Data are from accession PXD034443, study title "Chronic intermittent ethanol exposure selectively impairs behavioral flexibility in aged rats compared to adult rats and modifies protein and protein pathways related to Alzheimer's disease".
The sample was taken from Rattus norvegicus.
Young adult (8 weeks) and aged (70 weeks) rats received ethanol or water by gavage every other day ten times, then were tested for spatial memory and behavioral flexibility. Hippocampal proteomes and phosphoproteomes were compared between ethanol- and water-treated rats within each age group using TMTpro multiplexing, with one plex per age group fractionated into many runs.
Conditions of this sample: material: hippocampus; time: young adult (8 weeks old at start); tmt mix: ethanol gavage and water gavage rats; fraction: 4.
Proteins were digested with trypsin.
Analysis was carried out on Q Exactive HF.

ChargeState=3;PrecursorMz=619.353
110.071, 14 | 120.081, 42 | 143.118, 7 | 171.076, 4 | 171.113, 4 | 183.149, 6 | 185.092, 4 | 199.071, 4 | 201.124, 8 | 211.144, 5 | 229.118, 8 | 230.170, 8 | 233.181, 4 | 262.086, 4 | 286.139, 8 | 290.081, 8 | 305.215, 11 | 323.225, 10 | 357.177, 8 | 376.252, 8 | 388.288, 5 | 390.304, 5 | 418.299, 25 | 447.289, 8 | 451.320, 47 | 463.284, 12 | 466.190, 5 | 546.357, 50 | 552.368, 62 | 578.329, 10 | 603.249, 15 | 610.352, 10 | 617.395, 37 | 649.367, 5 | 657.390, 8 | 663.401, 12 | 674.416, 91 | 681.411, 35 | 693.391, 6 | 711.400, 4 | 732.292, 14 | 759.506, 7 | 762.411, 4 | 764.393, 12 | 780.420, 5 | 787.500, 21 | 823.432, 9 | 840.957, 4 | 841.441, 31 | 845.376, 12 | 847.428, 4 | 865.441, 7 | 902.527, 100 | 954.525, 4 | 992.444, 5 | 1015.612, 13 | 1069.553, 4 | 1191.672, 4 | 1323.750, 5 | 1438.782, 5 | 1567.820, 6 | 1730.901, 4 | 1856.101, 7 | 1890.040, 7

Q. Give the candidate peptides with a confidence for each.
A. (tmtpro)-LQAGIDLC(cam)ETK(tmtpro)
ID confidence: high
Other contenders: none found

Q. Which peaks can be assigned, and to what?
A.
mz,ion
902.527,b6
674.416,b4
552.368,y2
546.357,b2
451.320,y1
617.395,b3
681.411,y3
841.441,y4
418.299,b1
787.500,b5
1015.612,b7
663.401,y3-H2O
305.215,cleaved tag
823.432,y4-H2O
286.139,int. GID
201.124,int. ID-CO
290.081,int. C(cam)E
229.118,int. ID
657.390,b4-NH3
357.177,int. AGID
759.506,a5
143.118,int. GI-CO
390.304,a1
262.086,int. C(cam)E-CO
954.525,y5
171.113,int. GI
1069.553,y6

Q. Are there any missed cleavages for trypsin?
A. The peptide contains none.

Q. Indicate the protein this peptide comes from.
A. Isoaspartyl peptidase/L-asparaginase (Asrgl1, Q8VI04), residues 316 to 326.